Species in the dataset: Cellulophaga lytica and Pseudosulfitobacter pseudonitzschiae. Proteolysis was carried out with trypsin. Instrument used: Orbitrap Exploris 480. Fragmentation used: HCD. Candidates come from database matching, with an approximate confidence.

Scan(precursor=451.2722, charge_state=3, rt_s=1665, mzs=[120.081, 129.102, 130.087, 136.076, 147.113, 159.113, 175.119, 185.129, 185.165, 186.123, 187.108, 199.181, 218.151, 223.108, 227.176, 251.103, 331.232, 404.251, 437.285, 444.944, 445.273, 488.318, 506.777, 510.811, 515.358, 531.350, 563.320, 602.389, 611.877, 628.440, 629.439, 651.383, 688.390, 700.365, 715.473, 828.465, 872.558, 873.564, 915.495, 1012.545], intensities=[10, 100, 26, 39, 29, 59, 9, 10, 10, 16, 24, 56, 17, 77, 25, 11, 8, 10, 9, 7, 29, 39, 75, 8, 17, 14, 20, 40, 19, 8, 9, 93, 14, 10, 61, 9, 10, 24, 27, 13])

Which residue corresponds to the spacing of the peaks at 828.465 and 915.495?
Measured gap 87.030 versus residue mass 87.032: a match to serine (S).

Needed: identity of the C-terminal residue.
Lysine [K].

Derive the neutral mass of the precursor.
From (m/z − 1.00728) × 3 we get 1350.795 Da.

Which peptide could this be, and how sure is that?
LILPSKYNLYK
Confidence: high
Other candidates: none

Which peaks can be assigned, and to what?
147.113: y1, 700.365: y5, 828.465: y6, 915.495: y7, 1012.545: y8, 506.777: y8++, 563.320: y9++, 227.176: b2, 129.102: y1-H2O, 130.087: y1-NH3, 199.181: a2, 136.076: imm(Y)
Probable co-eluting peptide: KYGKPFLALIAK (3+, m/z 450.28): 218.151: y2, 331.232: y3, 515.358: y5, 628.440: y6, 872.558: y8